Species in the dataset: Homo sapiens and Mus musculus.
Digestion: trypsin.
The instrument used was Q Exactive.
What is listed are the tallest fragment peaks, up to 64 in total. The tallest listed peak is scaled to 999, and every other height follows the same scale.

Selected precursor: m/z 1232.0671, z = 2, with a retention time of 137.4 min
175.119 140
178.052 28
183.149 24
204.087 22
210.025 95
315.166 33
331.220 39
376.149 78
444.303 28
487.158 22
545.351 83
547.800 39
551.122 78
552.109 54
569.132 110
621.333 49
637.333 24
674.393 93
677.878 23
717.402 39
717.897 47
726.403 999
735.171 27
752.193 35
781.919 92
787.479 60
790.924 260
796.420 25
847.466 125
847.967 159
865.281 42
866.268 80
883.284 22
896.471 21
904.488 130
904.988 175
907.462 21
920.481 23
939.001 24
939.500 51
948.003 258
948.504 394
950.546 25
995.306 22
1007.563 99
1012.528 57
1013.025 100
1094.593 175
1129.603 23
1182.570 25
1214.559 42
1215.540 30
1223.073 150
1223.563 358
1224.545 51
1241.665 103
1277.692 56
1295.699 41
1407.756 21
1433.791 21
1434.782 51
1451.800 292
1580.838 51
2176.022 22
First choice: QC[Carbamidomethyl]C[Trioxidation]ESNLEPLFSGYIETLRR
Confidence: 90%
Molecular formula: C103H163N29O37S2 | Theoretical neutral mass: 2462.1206 Da | Error: -0.4 ppm | Backbone bonds with an ion: 17 of 19 | Observed mass: 2462.120 Da
Matched peaks: y1+ 175.119; int(SNL) 315.166; y2+ 331.220; y3+ 444.303; y4+ 545.351; b4-H2O+ 551.122; b4-NH3+ 552.109; b4+ 569.132; y10++ 621.333; y5+ 674.393; y11++ 677.878; y12-H2O++ 717.402; y12++ 726.403; b6-H2O+ 752.193; y13-H2O++ 781.919; y6+ 787.479; y13++ 790.924; y14++ 847.466; y14++ isotope 847.967; b7-H2O+ 865.281; b7-NH3+ 866.268; b7+ 883.284; y15++ 904.488; y15++ isotope 904.988; y16-H2O++ 939.001; y16-H2O++ isotope 939.500; y16++ 948.003; y16++ isotope 948.504; y7+ 950.546; b8-NH3+ 995.306; y8+ 1007.563; y17++ 1012.528; y17++ isotope 1013.025; y9+ 1094.593; precursor-NH3++ 1223.563; y10+ 1241.665; y12-H2O+ 1433.791; y12-NH3+ 1434.782; y12+ 1451.800; y13+ 1580.838